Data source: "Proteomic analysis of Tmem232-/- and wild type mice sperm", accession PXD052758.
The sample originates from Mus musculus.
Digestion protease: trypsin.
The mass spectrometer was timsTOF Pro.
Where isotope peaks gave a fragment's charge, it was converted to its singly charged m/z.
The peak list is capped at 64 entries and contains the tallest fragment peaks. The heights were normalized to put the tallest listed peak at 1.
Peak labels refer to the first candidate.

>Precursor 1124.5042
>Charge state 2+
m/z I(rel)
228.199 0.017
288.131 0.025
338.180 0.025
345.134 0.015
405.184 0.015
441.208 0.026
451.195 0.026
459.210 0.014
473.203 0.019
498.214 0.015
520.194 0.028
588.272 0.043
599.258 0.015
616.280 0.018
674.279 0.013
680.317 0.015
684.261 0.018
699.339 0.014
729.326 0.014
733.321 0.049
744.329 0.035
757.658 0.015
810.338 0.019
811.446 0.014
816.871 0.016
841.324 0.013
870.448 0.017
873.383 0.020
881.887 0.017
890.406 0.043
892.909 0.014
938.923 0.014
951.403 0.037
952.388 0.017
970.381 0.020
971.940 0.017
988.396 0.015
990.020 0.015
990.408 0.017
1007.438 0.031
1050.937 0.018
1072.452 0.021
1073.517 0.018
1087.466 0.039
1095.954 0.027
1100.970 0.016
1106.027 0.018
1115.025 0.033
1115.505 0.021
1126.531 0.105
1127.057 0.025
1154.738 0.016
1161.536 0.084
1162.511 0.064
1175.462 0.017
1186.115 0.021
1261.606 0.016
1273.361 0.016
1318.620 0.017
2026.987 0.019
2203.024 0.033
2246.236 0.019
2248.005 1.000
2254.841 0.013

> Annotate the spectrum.
mz,ion
2248.005,parent
1161.536,y9
733.321,y5
890.406,y14++
1087.466,b9
951.403,y7
744.329,b6
1007.438,y16++
451.195,b4-H2O
288.131,b3-H2O
338.180,y2
1115.505,parent-H2O++
970.381,b8-H2O
873.383,b7
616.280,b5
881.887,y14-NH3++
971.940,y15++
816.871,y13++
988.396,b8

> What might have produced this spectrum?
FSAYFQEDVPISMEEHYR 99%

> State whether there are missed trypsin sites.
None.

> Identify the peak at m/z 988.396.
The ion b8 accounts for m/z 988.396: the first 8 residues (FSAYFQED), charge 1+.